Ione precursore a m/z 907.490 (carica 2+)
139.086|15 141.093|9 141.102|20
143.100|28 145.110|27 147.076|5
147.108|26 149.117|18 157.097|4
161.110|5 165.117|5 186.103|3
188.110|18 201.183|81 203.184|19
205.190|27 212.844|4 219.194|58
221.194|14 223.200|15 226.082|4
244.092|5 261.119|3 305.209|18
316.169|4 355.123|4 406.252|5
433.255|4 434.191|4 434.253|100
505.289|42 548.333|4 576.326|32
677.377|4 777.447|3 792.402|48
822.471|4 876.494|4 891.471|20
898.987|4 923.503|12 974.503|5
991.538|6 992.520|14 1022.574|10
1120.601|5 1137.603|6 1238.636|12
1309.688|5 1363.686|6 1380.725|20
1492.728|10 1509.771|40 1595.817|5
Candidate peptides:
1. (itraq8)-EAATDVTK(itraq8)ENQ: 99%
Modifications: an iTRAQ 8-plex tag on the N-terminus and an iTRAQ 8-plex tag on K8; Elemental formula: C62[13C]14H128N20[15N]2O28; Intensity explained: 41%; Cleavages seen: 9 of 10; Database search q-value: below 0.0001; Residues the ladder does not order: K8-E9
Marked peaks: 147.076 is y1 | 244.092 is y2-NH3 | 261.119 is y2 | 305.209 is intact tag | 434.253 is b1 | 505.289 is b2 | 548.333 is a3 | 576.326 is b3 | 677.377 is b4 | 792.402 is b5 | 891.471 is b6 | 923.503 is y5 | 974.503 is b7-H2O | 992.520 is b7 | 1022.574 is y6 | 1137.603 is y7 | 1309.688 is y9 | 1363.686 is y10-NH3 | 1380.725 is y10

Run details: The sample derives from Acanthochromis polyacanthus. Sample details: material: whole brain; time: juvenile, 5 weeks old; extract: protein, tryptic peptides, SCX fractionated; mixed channels: control and elevated CO2 (short-term, long-term, inter-generational) for sensitive and tolerant parental phenotypes. The proteins had been digested by trypsin. Data were collected on Q Exactive HF.